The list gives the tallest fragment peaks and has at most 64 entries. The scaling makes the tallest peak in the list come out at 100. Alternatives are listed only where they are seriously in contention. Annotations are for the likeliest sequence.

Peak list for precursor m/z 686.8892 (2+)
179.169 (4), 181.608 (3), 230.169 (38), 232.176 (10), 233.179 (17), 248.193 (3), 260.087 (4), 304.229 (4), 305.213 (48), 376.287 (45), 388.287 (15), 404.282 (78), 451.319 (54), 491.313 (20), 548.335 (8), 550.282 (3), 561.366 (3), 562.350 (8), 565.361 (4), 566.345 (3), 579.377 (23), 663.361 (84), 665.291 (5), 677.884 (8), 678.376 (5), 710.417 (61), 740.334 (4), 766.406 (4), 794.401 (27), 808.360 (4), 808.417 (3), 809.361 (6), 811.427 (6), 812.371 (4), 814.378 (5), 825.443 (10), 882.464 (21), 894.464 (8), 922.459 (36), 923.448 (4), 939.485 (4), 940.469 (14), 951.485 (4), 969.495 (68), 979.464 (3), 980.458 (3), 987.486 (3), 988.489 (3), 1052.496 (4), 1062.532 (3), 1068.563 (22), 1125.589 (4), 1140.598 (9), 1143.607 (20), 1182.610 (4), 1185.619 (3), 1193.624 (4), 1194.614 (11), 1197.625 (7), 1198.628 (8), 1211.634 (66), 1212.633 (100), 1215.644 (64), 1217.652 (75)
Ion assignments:
- 451.319: y1
- 579.377: y2
- 710.417: y3
- 825.443: y4
- 882.464: y5
- 969.495: y6
- 404.282: b1
- 491.313: b2
- 548.335: b3
- 663.361: b4
- 794.401: b5
- 922.459: b6
- 561.366: y2-H2O
- 562.350: y2-NH3
- 808.417: y4-NH3
- 951.485: y6-H2O
- 376.287: a1
- 766.406: a5
- 894.464: a6
- 677.884: precursor-H2O 2+
- 678.376: precursor-NH3 2+
- 260.087: int. SGD
- 305.213: tag ion
Peptide call: [TMTpro]-VSGDMQK[TMTpro]
Confidence in the match: 99%
Formula: C46[13C]14H103N11[15N]4O18S
Mass error: -2.8 ppm
Explained intensity: 52%
Backbone bonds with an ion: 6 of 6
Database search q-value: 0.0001
Source protein: 14 kDa phosphohistidine phosphatase (PHPT1, Q9NRX4)
Protein's organism: Homo sapiens
Neutral mass: 1371.764 Da
Stretches of unproven order: none

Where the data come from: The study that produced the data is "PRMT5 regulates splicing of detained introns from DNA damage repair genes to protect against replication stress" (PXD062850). The sample was sourced from Homo sapiens. Conditions of this sample: material: Merkel cell carcinoma cells. Proteins were subjected to digestion with trypsin. Setup: Orbitrap Eclipse, HCD.